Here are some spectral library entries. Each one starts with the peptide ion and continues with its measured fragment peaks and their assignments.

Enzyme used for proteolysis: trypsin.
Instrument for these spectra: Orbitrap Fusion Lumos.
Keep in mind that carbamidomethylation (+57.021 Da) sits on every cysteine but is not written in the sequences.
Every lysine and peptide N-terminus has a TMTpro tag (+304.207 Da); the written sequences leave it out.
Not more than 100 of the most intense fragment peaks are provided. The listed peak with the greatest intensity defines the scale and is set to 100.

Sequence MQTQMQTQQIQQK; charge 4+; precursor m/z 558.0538
1) ion 212.102: 15 <int. QT-18>
2) ion 226.817: 56
3) ion 226.832: 9
4) ion 230.113: 26 <int. QT>
5) ion 230.170: 8
6) ion 240.098: 14
7) ion 257.124: 10 <int. QQ>
8) ion 260.106: 18 <int. QM>
9) ion 282.660: 6
10) ion 288.202: 9
11) ion 305.214: 19 <tag ion>
12) ion 310.181: 8
13) ion 324.179: 32
14) ion 341.145: 13
15) ion 345.217: 15
16) ion 348.255: 9
17) ion 358.172: 17 <int. QTQ>
18) ion 388.207: 12
19) ion 388.288: 14
20) ion 408.260: 7 <a1>
21) ion 436.254: 96 <b1>
22) ion 451.319: 100 <y1>
23) ion 453.281: 18
24) ion 462.733: 10
25) ion 469.205: 8
26) ion 472.186: 7
27) ion 489.214: 7 <int. QTQM>
28) ion 549.318: 10
29) ion 549.816: 15
30) ion 562.349: 32 <y2-17>
31) ion 564.312: 85 <b2>
32) ion 568.781: 10
33) ion 579.377: 55 <y2>
34) ion 605.339: 6
35) ion 617.271: 8
36) ion 632.309: 6
37) ion 647.348: 20 <b3-18>
38) ion 665.360: 23 <b3>
39) ion 666.352: 6
40) ion 673.387: 6
41) ion 689.426: 6 <y3-18>
42) ion 690.409: 41 <y3-17>
43) ion 705.845: 6
44) ion 707.435: 37 <y3>
45) ion 745.498: 5
46) ion 746.016: 5
47) ion 765.420: 7 <a4>
48) ion 775.410: 12 <b4-18>
49) ion 776.400: 7
50) ion 793.418: 43 <b4>
51) ion 814.472: 4
52) ion 815.859: 4
53) ion 820.518: 18 <y4>
54) ion 872.999: 5
55) ion 924.458: 14 <b5>
56) ion 948.575: 6 <y5>
57) ion 953.575: 5
58) ion 954.575: 14
59) ion 955.575: 16
60) ion 965.508: 6
61) ion 977.182: 4
62) ion 994.876: 5
63) ion 1052.513: 10 <b6>
64) ion 1087.867: 5
65) ion 1404.085: 4
66) ion 2101.815: 5
Conf.: 99%